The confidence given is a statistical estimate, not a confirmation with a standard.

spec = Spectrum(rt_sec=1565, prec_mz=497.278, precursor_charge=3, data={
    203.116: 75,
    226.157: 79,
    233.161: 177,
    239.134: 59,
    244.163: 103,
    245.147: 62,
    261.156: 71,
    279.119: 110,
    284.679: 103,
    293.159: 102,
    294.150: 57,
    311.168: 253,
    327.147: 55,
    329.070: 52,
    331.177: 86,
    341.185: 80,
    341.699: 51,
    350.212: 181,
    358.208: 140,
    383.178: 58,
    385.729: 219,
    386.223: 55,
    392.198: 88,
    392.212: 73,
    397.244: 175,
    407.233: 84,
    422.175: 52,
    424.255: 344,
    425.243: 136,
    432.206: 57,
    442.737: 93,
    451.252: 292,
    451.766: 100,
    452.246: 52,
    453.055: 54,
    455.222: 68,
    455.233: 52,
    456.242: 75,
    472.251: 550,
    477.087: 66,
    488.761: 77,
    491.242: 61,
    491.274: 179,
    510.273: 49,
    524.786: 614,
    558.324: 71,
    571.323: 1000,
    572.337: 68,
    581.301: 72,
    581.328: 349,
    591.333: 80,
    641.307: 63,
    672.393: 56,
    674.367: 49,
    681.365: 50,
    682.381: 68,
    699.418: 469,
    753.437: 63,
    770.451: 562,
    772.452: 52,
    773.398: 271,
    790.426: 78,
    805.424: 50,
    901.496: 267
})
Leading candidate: QSILFMAKVNNPK
Conf.: 0.99
Not ruled out: none found
Theoretical neutral mass: 1488.8123 Da
Matched intensity: 71%
Bonds covered: 9 of 12
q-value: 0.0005
Source protein: Serine protease inhibitor A3K (Serpina3k, P07759)
Location: 406-418
Order not fixed by the main ion series: Q1-I3, P12-K13
Matched peaks:
- 244.163: y2 +PK
- 358.208: y3 +N
- 472.251: y4 +N
- 571.323: y5 +V
- 699.418: y6 +K
- 350.212: y6 2+
- 770.451: y7 +A
- 385.729: y7 2+
- 901.496: y8 +M
- 451.252: y8 2+
- 524.786: y9 2+ +F
- 581.328: y10 2+ +L
- 226.157: y2-H2O
- 341.185: y3-NH3
- 455.222: y4-NH3
- 682.381: y6-NH3
- 341.699: y6-NH3 2+
- 753.437: y7-NH3
- 442.737: y8-NH3 2+
- 311.168: b3-H2O
- 424.255: b4-H2O
- 425.243: b4-NH3
- 773.398: b7-H2O
- 491.274: prec-H2O 3+
- 279.119: internal FM
- 392.198: internal LFM

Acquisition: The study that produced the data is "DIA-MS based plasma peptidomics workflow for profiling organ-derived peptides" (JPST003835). The sample under study is from Mus musculus. Recorded for this sample: material: plasma; extract: endogenous peptide extract. Which protease was used? None; the peptides were measured undigested. Mass spectrometer used: timsTOF HT.